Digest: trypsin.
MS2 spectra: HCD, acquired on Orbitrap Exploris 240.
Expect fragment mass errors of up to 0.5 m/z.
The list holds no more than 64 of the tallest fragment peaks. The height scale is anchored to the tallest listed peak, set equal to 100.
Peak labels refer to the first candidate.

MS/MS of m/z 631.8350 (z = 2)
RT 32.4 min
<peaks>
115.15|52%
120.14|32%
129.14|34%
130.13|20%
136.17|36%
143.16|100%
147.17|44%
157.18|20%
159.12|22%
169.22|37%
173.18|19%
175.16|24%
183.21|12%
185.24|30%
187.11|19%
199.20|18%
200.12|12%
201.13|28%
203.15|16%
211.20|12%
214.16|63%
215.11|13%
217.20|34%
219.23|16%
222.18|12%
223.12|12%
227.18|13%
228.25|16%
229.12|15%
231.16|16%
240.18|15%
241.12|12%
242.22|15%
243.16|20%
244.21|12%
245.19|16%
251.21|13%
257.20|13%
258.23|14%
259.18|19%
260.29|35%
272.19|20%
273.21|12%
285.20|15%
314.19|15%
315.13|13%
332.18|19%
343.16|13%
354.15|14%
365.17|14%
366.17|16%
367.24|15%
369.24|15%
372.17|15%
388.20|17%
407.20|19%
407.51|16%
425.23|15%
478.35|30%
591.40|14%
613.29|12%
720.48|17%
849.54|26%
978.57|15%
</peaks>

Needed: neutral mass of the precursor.
With 1.00728 as the proton mass, (m/z − 1.00728) × 2 = 1261.655 Da.

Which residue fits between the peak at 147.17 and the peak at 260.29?
The residue matching the gap of 113.12 is leucine or isoleucine (L/I), residue mass 113.08.

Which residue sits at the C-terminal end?
K, lysine.

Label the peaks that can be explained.
a2+ (115.15), immonium F (120.14), y1-H2O+ (129.14), b2+ (143.16), y1+ (147.17), b3+ (214.16), y2-H2O+ (242.22), a4+ (257.20), y2+ (260.29), b4+ (285.20), y3+ (407.20), y4+ (478.35), y5+ (591.40), y6+ (720.48), y7+ (849.54), y8+ (978.57)

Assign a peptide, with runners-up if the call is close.
AAAAEEEIAFLK
Match confidence: 99%